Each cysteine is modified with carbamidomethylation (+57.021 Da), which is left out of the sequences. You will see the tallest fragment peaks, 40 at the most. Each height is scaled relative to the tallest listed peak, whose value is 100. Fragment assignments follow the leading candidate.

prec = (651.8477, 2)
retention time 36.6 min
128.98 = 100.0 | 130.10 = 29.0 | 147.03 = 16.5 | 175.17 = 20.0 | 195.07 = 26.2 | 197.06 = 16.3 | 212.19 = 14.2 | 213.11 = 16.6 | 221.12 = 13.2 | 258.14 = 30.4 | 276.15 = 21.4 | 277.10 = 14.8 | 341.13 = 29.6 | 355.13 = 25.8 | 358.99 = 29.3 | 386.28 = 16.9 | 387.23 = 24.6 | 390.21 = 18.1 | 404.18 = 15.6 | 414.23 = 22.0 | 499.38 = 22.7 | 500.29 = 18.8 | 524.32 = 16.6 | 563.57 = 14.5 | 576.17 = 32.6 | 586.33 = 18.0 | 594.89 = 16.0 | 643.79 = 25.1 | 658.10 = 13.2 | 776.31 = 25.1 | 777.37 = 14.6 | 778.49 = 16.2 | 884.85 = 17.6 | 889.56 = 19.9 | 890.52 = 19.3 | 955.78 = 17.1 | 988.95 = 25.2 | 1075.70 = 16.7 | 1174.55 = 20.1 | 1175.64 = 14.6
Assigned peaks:
128.98	y1-H2O
147.03	y1
258.14	y2-H2O
276.15	y2
386.28	a4 or y3-H2O
387.23	y3-NH3
404.18	y3
414.23	b4
499.38	a5
576.17	y5
776.31	y7
777.37	y7 iso1
889.56	y8
1174.55	y11
1175.64	y11 iso1
First choice: KGEVITVGDQEK [very high, 99%]
Modified residues: none | Molecular formula: C55H95N15O21 | Error: -1.4 ppm | Explained intensity: 45% | Bond coverage: 7 of 11 | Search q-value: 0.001 | Neutral mass: 1301.681 Da

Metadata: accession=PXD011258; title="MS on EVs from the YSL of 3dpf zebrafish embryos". Sampled organism(s): Danio rerio. Embryos dissociated with collagenase I; exosomes isolated from supernatant by ultracentrifugation; GFP-trap enrichment; nanoLC C18 100 min gradient on Orbitrap Fusion, HCD with ion trap MS2. Protease for the digest: trypsin. These are HCD spectra acquired on LTQ Orbitrap. Fragments were measured at unit resolution, so match them within 0.5 m/z.